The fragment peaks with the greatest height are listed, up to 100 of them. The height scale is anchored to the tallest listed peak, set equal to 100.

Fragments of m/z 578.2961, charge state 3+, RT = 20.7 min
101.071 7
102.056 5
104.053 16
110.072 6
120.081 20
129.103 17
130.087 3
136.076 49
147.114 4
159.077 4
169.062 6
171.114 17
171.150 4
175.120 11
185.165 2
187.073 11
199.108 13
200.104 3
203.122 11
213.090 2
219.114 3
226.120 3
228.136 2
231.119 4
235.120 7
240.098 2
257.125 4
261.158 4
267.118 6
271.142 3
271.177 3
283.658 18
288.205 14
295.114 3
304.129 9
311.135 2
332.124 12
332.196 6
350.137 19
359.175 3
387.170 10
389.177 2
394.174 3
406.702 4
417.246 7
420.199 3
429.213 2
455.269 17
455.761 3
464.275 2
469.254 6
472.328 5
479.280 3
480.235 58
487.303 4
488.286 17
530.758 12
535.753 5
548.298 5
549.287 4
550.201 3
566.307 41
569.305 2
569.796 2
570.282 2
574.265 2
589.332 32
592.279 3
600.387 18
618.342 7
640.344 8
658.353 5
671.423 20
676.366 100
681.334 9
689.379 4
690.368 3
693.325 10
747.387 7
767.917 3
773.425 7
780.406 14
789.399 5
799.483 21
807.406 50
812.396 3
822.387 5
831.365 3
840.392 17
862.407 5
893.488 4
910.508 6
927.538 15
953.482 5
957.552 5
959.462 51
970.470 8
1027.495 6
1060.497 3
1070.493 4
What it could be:
1. ADNKYTFIVDPHANK [firm, 99%]
Molecular formula: C78H117N21O24
Calculated mass: 1731.8580 Da
Mass error: +4.9 ppm
Matched intensity: 27%
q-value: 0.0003
Source protein: Large ribosomal subunit protein uL23 (rplW, A0A1M6G810)
Residues: 22-36
Observed mass: 1731.866 Da
Residues the ladder does not order: A1-D2, N3-K4
Identified fragments: 147.114 y1 | 261.158 y2 | 332.196 y3 | 469.254 y4 | 566.307 y5 | 283.658 y5^2 | 681.334 y6 | 780.406 y7 | 893.488 y8 | 187.073 b2 | 429.213 b4 | 592.279 b5 | 693.325 b6 | 840.392 b7 | 953.482 b8 | 129.103 y1-18 | 130.087 y1-17 | 549.287 y5-17 | 169.062 b2-18 | 574.265 b5-18 | 822.387 b7-18 | 159.077 a2 | 812.396 a7 | 420.199 int PHAN | 110.072 H immonium | 120.081 F immonium | 136.076 Y immonium

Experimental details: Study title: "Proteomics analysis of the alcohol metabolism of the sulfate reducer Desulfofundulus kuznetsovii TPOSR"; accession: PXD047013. The sample comes from Desulfofundulus sp. TPOSR. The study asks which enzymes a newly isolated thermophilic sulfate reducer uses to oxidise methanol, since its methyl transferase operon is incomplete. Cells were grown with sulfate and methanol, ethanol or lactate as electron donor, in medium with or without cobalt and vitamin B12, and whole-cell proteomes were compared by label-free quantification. Sample details: strain: TPOSR (DSM 110707); genome: GCF_011393055.1; material: cells; treatment: lactate (20 mM) as electron donor; time: mid-exponential phase. Proteins were subjected to digestion with trypsin. Acquired on Orbitrap Exploris 480 with HCD.